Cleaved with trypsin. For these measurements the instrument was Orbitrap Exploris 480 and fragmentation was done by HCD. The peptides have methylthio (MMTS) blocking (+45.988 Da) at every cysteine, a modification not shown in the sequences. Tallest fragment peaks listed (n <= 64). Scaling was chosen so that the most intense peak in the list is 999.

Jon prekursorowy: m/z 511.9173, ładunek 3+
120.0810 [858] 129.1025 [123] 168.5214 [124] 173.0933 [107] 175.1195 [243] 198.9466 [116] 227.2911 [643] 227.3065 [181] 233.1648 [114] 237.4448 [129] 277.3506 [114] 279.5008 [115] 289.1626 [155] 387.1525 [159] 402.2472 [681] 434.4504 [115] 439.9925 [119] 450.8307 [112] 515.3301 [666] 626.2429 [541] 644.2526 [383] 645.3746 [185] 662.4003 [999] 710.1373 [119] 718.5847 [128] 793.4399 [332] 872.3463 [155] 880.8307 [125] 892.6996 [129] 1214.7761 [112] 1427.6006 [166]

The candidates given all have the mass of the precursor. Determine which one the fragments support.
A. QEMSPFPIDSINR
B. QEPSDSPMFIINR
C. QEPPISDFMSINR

Result: B, QEPSDSPMFIINR. The b and y ions that match come to 3 for A, 8 for B and 3 for C.

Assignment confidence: 99%
Peak identities:
120.0810 → immonium F
175.1195 → y1
289.1626 → y2
387.1525 → PSDS internal
402.2472 → y3
515.3301 → y4
626.2429 → b6-H2O
644.2526 → b6
645.3746 → y5-NH3
662.4003 → y5
793.4399 → y6
872.3463 → b8